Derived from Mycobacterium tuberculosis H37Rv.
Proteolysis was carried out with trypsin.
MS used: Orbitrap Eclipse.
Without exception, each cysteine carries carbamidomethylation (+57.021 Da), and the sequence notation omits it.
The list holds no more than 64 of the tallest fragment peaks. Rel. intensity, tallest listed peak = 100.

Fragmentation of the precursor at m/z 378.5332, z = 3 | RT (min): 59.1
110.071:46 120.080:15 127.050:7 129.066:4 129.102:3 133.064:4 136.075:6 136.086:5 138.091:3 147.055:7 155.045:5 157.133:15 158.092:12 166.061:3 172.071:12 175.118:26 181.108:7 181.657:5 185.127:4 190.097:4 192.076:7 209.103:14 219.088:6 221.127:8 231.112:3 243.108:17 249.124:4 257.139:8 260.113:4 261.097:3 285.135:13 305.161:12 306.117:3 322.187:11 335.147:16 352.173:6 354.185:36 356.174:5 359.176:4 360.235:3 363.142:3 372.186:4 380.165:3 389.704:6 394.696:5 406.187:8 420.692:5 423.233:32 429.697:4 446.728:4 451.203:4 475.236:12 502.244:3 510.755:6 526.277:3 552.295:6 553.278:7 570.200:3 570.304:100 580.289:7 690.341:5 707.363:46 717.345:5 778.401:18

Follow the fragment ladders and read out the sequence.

A precursor at m/z 378.5332 with charge 3+ means a neutral mass of 1132.578 Da.

y series from the C-terminal end, starting value H2O + H+ (19.018):
y1 175.118: +156.100 = R
y2 322.187: +147.069 = F
y3 423.233: +101.046 = T
y4 570.304: +147.071 = F
y5 707.363: +137.059 = H
y6 778.401: +71.038 = A
MH+ exceeds the last y ion by 355.18, corresponding to a gap (residues unknown)

Sequence with mass gaps: (355.18 Da)AHFTFR.

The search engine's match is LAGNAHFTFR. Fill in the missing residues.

LAGN accounts for the 355.18 gap (calc. 355.186).
Whole peptide: calculated 1132.578 Da, measured 1132.578.

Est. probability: 99%
Peak annotations:
immonium H: 110.071
immonium F: 120.080
int. AG: 129.066
a2: 157.133
y1-NH3: 158.092
int. GN: 172.071
y1: 175.118
int. AH-CO: 181.108
b2: 185.127
int. AH: 209.103
int. FT-CO: 221.127
int. FT-H2O: 231.112
int. AGN: 243.108
int. FT: 249.124
int. HF-CO: 257.139
int. HF: 285.135
y2-NH3: 305.161
y2: 322.187
y5++: 354.185
int. AHF: 356.174
int. GNAH: 380.165
y6++: 389.704
y3: 423.233
y7++: 446.728
y8++: 475.236
y9-NH3++: 502.244
y9++: 510.755
y4-H2O: 552.295
y4-NH3: 553.278
y4: 570.304
y5-NH3: 690.341
y5: 707.363
y6: 778.401